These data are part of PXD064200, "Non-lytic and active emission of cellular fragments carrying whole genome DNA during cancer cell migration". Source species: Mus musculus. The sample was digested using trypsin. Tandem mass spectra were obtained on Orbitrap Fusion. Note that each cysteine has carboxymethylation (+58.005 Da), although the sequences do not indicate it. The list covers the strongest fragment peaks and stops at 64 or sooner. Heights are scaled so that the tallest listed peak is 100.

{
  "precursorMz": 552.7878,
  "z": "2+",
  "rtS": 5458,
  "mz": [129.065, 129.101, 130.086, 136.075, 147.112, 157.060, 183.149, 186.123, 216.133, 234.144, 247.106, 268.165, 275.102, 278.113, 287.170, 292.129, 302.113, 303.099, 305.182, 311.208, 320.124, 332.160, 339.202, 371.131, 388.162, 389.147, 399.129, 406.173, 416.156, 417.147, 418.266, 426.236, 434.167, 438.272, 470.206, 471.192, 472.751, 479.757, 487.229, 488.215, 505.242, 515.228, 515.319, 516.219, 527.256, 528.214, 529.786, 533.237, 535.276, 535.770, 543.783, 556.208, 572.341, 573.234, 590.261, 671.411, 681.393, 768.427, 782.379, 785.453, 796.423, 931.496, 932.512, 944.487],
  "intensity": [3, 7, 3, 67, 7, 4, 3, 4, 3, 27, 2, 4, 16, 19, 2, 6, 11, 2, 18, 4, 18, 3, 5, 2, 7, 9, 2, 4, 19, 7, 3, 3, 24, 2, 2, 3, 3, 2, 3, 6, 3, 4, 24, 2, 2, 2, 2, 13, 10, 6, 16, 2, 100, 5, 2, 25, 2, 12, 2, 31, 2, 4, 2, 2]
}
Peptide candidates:
#1 [Formyl]-QYNVGPLASK	moderate, 75%
Annotated peaks:
- 129.065: a(1)
- 129.101: y(1)-H2O
- 130.086: y(1)-NH3
- 136.075: imm Y
- 147.112: y(1)
- 157.060: b(1)
- 216.133: y(2)-H2O
- 234.144: y(2)
- 268.165: int(GPL)
- 278.113: int(YN)
- 287.170: y(3)-H2O
- 292.129: a(2)
- 302.113: b(2)-H2O
- 303.099: b(2)-NH3
- 305.182: y(3)
- 320.124: b(2)
- 339.202: int(GPLA)
- 406.173: a(3)
- 416.156: b(3)-H2O
- 417.147: b(3)-NH3
- 418.266: y(4)
- 434.167: b(3)
- 505.242: a(4)
- 515.228: b(4)-H2O
- 515.319: y(5)
- 533.237: b(4)
- 543.783: precursor-H2O(2+)
- 572.341: y(6)
- 573.234: b(5)-NH3
- 590.261: b(5)
- 671.411: y(7)
- 768.427: y(8)-NH3
- 782.379: b(7)-H2O
- 785.453: y(8)
- 931.496: y(9)-NH3